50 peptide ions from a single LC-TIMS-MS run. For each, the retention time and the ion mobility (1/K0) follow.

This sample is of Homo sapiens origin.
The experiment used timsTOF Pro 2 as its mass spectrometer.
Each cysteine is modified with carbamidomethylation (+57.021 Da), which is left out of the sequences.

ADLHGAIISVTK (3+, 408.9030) RT 53.3 min; 1/K0 = 0.736
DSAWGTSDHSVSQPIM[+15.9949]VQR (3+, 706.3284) RT 55.5 min; 1/K0 = 0.917
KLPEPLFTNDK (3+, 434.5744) RT 54.8 min; 1/K0 = 0.733
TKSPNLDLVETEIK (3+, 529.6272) RT 60.9 min; 1/K0 = 0.827
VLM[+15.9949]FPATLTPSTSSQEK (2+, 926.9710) RT 71.9 min; 1/K0 = 1.135
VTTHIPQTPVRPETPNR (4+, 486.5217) RT 42.7 min; 1/K0 = 0.857
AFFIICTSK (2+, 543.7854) RT 70.2 min; 1/K0 = 0.896
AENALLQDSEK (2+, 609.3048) RT 40.1 min; 1/K0 = 0.953
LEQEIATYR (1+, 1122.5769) RT 43.3 min; 1/K0 = 1.421
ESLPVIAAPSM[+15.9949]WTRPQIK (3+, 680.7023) RT 74.8 min; 1/K0 = 1.005
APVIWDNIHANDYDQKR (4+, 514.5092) RT 56.4 min; 1/K0 = 0.845
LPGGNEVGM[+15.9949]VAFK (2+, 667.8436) RT 59.1 min; 1/K0 = 0.992
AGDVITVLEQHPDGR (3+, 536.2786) RT 60.3 min; 1/K0 = 0.866
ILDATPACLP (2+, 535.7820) RT 73.8 min; 1/K0 = 0.872
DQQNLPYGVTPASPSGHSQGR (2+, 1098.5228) RT 49.5 min; 1/K0 = 1.196
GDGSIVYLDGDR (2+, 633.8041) RT 56.5 min; 1/K0 = 0.965
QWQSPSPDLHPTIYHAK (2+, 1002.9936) RT 54.6 min; 1/K0 = 1.176
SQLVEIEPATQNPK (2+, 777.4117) RT 54.4 min; 1/K0 = 1.046
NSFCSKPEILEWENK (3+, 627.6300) RT 62.9 min; 1/K0 = 0.870
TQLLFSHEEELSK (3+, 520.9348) RT 56.1 min; 1/K0 = 0.817
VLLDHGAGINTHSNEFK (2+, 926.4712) RT 48.0 min; 1/K0 = 1.163
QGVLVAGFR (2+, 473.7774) RT 64.8 min; 1/K0 = 0.853
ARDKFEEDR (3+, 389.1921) RT 29.1 min; 1/K0 = 0.743
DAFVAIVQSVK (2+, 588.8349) RT 76.5 min; 1/K0 = 0.965
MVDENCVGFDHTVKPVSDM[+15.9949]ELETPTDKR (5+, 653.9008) RT 58.1 min; 1/K0 = 0.957
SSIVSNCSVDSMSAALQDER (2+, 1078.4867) RT 68.5 min; 1/K0 = 1.206
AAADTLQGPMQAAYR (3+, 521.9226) RT 56.9 min; 1/K0 = 0.831
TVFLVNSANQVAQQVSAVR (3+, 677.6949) RT 80.7 min; 1/K0 = 0.963
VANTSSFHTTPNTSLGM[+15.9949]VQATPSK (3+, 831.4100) RT 51.7 min; 1/K0 = 0.985
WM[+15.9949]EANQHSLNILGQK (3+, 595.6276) RT 56.9 min; 1/K0 = 0.811
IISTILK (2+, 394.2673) RT 62.2 min; 1/K0 = 0.783
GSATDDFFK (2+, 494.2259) RT 52.7 min; 1/K0 = 0.826
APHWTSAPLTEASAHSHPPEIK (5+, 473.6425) RT 52.9 min; 1/K0 = 0.844
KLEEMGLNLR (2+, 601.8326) RT 54.1 min; 1/K0 = 0.945
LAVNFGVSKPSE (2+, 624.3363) RT 59.8 min; 1/K0 = 0.948
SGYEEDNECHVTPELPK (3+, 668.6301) RT 49.7 min; 1/K0 = 0.997
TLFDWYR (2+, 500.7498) RT 76.2 min; 1/K0 = 0.870
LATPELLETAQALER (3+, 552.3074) RT 82.8 min; 1/K0 = 0.900
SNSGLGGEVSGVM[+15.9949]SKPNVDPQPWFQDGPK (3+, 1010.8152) RT 70.8 min; 1/K0 = 1.035
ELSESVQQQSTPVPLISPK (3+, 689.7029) RT 69.4 min; 1/K0 = 0.992
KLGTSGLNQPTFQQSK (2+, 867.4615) RT 43.3 min; 1/K0 = 1.093
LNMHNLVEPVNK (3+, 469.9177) RT 53.4 min; 1/K0 = 0.815
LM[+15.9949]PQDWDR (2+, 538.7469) RT 45.1 min; 1/K0 = 0.866
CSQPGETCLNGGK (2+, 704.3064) RT 32.2 min; 1/K0 = 0.979
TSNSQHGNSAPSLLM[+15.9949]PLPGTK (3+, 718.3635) RT 57.3 min; 1/K0 = 0.918
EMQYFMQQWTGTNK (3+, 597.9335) RT 73.6 min; 1/K0 = 0.859
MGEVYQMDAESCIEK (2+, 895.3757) RT 59.9 min; 1/K0 = 1.122
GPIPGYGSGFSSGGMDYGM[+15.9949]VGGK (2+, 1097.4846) RT 70.8 min; 1/K0 = 1.213
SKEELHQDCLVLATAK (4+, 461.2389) RT 44.8 min; 1/K0 = 0.764
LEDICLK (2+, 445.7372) RT 49.9 min; 1/K0 = 0.814